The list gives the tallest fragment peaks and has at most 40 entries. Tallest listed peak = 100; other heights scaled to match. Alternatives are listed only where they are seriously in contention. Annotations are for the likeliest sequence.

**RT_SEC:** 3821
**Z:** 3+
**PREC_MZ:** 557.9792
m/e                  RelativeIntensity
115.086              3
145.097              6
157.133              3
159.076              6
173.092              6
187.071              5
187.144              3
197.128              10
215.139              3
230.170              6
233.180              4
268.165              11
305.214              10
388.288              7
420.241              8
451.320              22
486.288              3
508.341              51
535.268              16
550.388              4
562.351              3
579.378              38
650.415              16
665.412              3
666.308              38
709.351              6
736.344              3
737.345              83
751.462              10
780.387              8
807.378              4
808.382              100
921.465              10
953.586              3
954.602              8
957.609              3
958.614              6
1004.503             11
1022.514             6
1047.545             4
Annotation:
- 808.382: b5
- 737.345: b4
- 508.341: y2
- 579.378: y3
- 666.308: b3
- 451.320: y1
- 650.415: y4
- 535.268: b2
- 1004.503: b7-H2O
- 751.462: y5
- 197.128: int. LT-H2O
- 305.214: intact tag
- 921.465: b6
- 420.241: b1
- 780.387: a5
- 173.092: int. TA
- 145.097: int. TA-CO
- 1022.514: b7
- 709.351: a4
- 215.139: int. LT
- 187.144: int. LT-CO
- 562.351: y3-NH3
Rank 1: [+304.2071]-N[+0.9840]DMAALTAAGK[+304.2071] - high, 99%
Elemental formula: C59[13C]14H124N14[15N]4O23S
Explained intensity: 84%
Cleavages seen: 10 of 10
Neutral mass: 1670.916 Da
Stretches of unproven order: none

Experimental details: Organism of origin: Rattus norvegicus. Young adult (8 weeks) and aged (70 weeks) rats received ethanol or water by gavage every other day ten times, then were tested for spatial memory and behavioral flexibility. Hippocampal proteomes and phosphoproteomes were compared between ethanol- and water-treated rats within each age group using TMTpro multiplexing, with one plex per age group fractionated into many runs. Conditions of this sample: material: hippocampus; time: aged (70 weeks old at start); tmt mix: ethanol gavage and water gavage rats; fraction: 23. Enzyme used for proteolysis: trypsin. The instrument in this experiment was Q Exactive HF.